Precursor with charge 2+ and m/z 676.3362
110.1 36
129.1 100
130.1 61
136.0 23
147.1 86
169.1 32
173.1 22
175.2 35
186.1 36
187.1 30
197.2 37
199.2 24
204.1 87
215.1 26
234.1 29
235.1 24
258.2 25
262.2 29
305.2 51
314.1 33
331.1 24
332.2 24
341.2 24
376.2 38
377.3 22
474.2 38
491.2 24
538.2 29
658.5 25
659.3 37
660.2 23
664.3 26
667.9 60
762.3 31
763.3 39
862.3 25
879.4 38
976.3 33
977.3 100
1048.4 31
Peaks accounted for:
147.1 y1
204.1 y2
305.2 y3
376.2 y4
491.2 y5
199.2 b1
314.1 b2
762.3 b5
976.3 b7
129.1 y1-H2O
186.1 y2-H2O
136.0 immonium Y
Proposed peptide: (+42.01)-RDWYVVDATGK (prob. 80%)

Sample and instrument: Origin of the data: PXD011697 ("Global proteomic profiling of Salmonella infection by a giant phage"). The sample derives from Salmonella phage SPN3US. Experimental condition: material: cells; medium: M9CA medium with glucose. The protease used was trypsin. Data were collected on Orbitrap Fusion Lumos. Fragment masses are of low resolution, good to about 0.5 m/z.